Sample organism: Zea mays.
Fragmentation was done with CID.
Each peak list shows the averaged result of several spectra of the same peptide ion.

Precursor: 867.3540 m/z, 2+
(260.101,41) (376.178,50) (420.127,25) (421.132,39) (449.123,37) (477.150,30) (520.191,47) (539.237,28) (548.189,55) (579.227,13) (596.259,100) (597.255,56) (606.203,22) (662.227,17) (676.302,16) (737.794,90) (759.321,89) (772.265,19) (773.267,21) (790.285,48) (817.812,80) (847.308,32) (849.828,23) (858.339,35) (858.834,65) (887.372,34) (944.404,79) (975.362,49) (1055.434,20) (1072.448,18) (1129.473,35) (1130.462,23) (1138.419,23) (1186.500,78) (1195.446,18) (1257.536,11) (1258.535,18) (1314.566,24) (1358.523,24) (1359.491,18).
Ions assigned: y5 (596.259), y14²⁺ (737.794), y6 (759.321), y15²⁺ (817.812), y8 (944.404), y11 (1186.500), precursor-NH3²⁺ (858.834), y5+i (597.255), b5 (548.189), y3 (376.178), b10 (975.362), b8 (790.285), a5 (520.191), b2 (260.101), C[Carbamidomethyl]C[Carbamidomethyl]GA internal (449.123), precursor-H2O²⁺ (858.339), y10 (1129.473), y7 (887.372), b9 (847.308), b4 (477.150), y4 (539.237), b3 (420.127), y13 (1314.566), b13 (1358.523), y10+i (1130.462), b11 (1138.419), b8-NH3 (773.267), y9-NH3 (1055.434), b8-H2O (772.265), b12 (1195.446), y9 (1072.448), b7 (662.227), y5-NH3 (579.227), y12 (1257.536)
Candidates:
1) VC[Carbamidomethyl]C[Carbamidomethyl]GAGGQGQYGYNN[Deamidated]K (0.70)
2) VC[Carbamidomethyl]C[Carbamidomethyl]GAGGQGQYGYN[Deamidated]NK (0.30)
The fragments leave the site open.